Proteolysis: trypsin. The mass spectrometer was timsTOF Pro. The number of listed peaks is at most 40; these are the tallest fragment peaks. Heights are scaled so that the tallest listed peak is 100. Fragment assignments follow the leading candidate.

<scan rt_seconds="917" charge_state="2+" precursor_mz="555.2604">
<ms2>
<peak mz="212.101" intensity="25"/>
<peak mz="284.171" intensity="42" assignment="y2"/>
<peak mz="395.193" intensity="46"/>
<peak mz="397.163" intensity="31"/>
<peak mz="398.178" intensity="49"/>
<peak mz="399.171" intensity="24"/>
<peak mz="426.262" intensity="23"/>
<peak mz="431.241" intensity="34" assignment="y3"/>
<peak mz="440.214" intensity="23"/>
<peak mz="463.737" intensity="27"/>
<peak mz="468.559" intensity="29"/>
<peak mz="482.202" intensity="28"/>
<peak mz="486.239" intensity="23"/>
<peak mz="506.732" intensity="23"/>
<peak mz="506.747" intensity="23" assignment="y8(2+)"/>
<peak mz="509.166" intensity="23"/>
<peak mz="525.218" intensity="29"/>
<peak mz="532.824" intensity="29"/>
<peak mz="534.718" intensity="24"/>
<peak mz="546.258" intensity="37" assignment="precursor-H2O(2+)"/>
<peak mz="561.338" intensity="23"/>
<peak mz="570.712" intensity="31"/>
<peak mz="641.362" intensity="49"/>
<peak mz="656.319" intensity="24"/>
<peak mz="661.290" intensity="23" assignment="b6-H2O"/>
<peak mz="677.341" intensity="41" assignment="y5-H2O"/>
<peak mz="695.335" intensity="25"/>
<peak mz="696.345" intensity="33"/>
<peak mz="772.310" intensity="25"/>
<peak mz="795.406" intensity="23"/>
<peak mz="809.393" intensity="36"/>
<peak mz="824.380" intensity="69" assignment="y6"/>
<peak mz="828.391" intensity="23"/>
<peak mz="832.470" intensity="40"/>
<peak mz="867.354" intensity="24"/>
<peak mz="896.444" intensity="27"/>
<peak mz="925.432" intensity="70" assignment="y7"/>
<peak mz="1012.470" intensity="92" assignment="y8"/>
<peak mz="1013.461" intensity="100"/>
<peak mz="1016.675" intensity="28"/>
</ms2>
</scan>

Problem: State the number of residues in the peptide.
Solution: A total of 9 residues.

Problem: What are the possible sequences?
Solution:
- PSTETYFHK (confident, 98%)

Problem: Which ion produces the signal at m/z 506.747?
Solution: m/z 506.747, ion y8(2+), the last 8 residues (STETYFHK), charge 2+.

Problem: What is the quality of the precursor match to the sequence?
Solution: Against the calculated m/z of 555.2667, the error is -11.4 ppm.